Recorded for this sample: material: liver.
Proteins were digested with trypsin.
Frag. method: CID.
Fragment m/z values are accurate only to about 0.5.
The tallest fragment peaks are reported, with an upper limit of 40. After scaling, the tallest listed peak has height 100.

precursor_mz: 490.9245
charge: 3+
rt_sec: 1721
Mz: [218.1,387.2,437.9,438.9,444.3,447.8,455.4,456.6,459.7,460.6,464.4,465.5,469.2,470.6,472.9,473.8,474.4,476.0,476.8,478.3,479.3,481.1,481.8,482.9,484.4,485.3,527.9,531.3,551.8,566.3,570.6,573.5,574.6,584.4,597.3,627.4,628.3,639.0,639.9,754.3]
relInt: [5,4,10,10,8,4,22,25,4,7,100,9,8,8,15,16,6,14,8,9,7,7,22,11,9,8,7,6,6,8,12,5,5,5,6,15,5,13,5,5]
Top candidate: [Carbamidomethyl]-HPYEVAIKEEAK (80%); or H[Carbamidomethyl]PYEVAIKEEAK (5%)
Observed mass: 1469.752 Da
Peak identities under the best match: 218.1 [y2+] | 476.0 [y4+] | 444.3 [y8++] | 639.0 [y11++] | 455.4 [b3+] | 584.4 [b4+] | 754.3 [b6+] | 627.4 [b10++] | 566.3 [b4-H2O+]